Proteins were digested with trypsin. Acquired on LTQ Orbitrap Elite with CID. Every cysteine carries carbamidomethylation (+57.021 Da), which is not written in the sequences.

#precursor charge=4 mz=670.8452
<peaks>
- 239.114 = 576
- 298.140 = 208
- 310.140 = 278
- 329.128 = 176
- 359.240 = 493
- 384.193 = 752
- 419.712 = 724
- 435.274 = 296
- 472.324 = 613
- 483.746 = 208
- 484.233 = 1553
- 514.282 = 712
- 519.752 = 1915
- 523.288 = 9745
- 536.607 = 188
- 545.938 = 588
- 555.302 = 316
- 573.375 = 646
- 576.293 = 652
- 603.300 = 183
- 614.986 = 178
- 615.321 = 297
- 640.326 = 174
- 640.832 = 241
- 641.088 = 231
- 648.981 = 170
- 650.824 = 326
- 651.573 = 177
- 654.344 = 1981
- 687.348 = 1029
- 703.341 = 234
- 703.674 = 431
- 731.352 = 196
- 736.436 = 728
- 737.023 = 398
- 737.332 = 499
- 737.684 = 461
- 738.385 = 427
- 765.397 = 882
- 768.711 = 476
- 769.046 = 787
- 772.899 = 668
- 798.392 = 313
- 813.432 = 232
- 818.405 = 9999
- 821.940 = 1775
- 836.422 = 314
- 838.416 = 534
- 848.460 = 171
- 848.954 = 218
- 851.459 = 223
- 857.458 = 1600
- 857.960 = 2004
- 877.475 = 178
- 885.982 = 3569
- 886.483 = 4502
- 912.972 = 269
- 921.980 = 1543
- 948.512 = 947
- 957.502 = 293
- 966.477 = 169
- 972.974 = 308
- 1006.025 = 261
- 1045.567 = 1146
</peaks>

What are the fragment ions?
359.240 [y_3 +ALR]; 472.324 [y_4 +L]; 573.375 [y_5 +T]; 736.436 [y_6 +Y]; 851.459 [y_7 +D]; 948.512 [y_8 +P]; 1045.567 [y_9 +P]; 523.288 [y_9^2+]; 603.300 [y_10^2+ +C]; 687.348 [y_12^2+ +PA]; 765.397 [y_13^2+ +R]; 821.940 [y_14^2+ +L]; 857.458 [y_15^2+ +A]; 921.980 [y_16^2+ +E]; 614.986 [y_16^3+]; 957.502 [y_17^2+ +A]; 1006.025 [y_18^2+ +P]; 555.302 [b_7]; 384.193 [b_9^2+ +DP]; 838.416 [b_10 +A]; 419.712 [b_10^2+]; 484.233 [b_11^2+ +E]; 519.752 [b_12^2+ +A]; 576.293 [b_13^2+ +L]; 654.344 [b_14^2+ +R]; 738.385 [b_16^2+ +PA]; 818.405 [b_17^2+ +C]; 545.938 [b_17^3+]; 972.974 [b_20^2+ +PPD]; 648.981 [b_20^3+]; 703.341 [b_21^3+ +Y]; 737.023 [b_22^3+ +T]; 798.392 [b_24^3+ +LA]; 514.282 [y_9-18^2+]; 813.432 [y_14-17^2+]; 848.460 [y_15-18^2+]; 912.972 [y_16-18^2+]; 298.140 [internal PAE]; 310.140 [internal PPD]; 329.128 [internal PAC]; 615.321 [y_16^3+ isotope]; 703.674 [b_21^3+ isotope]; 848.954 [y_15-18^2+ isotope]; 857.960 [y_15^2+ isotope]

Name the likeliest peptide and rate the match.
RGGGVGADPAEALRPACPPDYTLALR (almost certain, 99%)